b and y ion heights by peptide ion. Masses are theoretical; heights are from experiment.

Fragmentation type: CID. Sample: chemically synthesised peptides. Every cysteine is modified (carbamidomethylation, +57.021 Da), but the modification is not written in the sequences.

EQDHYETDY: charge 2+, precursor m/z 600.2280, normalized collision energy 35
182.081/33 <y1>
258.108/3 <b2>
297.108/57 <y2>
337.132/1 <b5^2+>
373.135/3 <b3>
398.156/34 <y3>
401.654/4 <b6^2+>
414.164/6 <y6^2+>
452.178/6 <b7^2+>
471.677/9 <y7^2+>
510.194/76 <b4>
527.198/24 <y4>
535.707/24 <y8^2+>
673.258/12 <b5>
690.262/9 <y5>
802.300/51 <b6>
827.321/10 <y6>
903.348/55 <b7>
942.348/7 <y7>
1018.375/100 <b8>

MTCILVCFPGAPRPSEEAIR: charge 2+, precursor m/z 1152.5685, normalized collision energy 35
359.240/29 <y3>
393.126/14 <b3>
488.283/56 <y4>
506.210/14 <b4>
563.304/6 <y10^2+>
591.815/11 <y11^2+>
617.325/12 <y5>
619.294/15 <b5>
640.341/47 <y12^2+>
704.357/9 <y6>
713.875/29 <y13^2+>
718.363/9 <b6>
752.367/6 <b13^2+>
793.891/24 <y14^2+>
800.893/12 <b14^2+>
801.410/100 <y7>
843.425/21 <y15^2+>
844.409/9 <b15^2+>
878.393/8 <b7>
899.967/20 <y16^2+>
908.931/9 <b16^2+>
956.509/35 <y17^2+>
957.511/20 <y8>
973.452/3 <b17^2+>
1008.971/15 <b18^2+>
1025.462/12 <b8>
1036.524/41 <y18^2+>
1054.564/35 <y9>
1065.513/20 <b19^2+>
1087.048/38 <y19^2+>
1122.514/52 <b9>
1125.601/64 <y10>
1179.536/3 <b10>
1182.623/3 <y11>
1250.573/5 <b11>
1279.675/38 <y12>
1347.626/2 <b12>
1426.744/14 <y13>
1503.727/56 <b13>
1586.774/17 <y14>
1600.780/3 <b14>
1685.843/6 <y15>
1687.812/6 <b15>
1798.927/6 <y16>
1816.854/47 <b16>
1912.011/5 <y17>
1945.897/44 <b17>

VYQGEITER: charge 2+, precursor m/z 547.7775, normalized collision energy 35
175.119/3 <y1>
263.139/31 <b2>
304.162/7 <y2>
391.198/27 <b3>
405.209/27 <y3>
416.712/59 <y7^2+>
448.219/5 <b4>
498.243/25 <y8^2+>
518.293/19 <y4>
577.262/7 <b5>
647.336/10 <y5>
690.346/11 <b6>
704.357/98 <y6>
791.393/3 <b7>
832.416/100 <y7>
920.436/3 <b8>
995.479/3 <y8>